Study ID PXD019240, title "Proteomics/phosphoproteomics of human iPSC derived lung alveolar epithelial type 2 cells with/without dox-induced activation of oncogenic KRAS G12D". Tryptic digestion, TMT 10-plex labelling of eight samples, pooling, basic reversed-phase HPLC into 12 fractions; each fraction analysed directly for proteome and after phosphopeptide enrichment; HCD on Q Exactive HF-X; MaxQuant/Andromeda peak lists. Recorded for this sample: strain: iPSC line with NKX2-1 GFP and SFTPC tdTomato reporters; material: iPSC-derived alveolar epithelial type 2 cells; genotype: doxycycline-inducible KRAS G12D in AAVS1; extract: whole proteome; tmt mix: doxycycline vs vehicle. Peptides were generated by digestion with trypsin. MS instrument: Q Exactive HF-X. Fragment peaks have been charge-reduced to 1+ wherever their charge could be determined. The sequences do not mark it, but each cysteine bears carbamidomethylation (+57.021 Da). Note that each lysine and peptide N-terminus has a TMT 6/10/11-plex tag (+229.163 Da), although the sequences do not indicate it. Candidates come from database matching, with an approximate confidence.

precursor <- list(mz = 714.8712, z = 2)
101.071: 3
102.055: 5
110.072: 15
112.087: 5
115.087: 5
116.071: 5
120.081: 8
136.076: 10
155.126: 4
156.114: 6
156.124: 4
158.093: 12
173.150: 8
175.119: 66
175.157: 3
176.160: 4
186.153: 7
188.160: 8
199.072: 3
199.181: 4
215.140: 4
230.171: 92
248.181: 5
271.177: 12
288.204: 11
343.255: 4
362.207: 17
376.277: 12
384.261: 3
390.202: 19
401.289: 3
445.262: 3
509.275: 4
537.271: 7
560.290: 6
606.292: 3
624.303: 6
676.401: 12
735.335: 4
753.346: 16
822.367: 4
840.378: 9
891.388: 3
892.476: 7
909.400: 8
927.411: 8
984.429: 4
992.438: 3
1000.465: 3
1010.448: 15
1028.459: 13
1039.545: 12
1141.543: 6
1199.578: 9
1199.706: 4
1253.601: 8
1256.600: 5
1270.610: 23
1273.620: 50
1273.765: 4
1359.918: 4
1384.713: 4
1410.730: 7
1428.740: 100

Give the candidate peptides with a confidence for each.
CFSESSTLLR, probability 99%

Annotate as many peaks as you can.
ion	m/z
Imm-E	102.055
Imm-R-NH3	112.087
Imm-F	120.081
y1-NH3+	158.093
y1+	175.119
whole tag	230.171
y2-NH3+	271.177
y2+	288.204
a1+	362.207
y3-NH3+	384.261
b1+	390.202
y3+	401.289
a2+	509.275
b2+	537.271
b3-H2O+	606.292
b3+	624.303
y6+	676.401
b4-H2O+	735.335
b4+	753.346
b5-H2O+	822.367
b5+	840.378
y8+	892.476
b6-H2O+	909.400
b6+	927.411
a7+	1000.465
b7-H2O+	1010.448
b7+	1028.459
y9+	1039.545
b8+	1141.543
precursor+	1428.740

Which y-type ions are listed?
y1, y2, y3, y6, y8 and y9.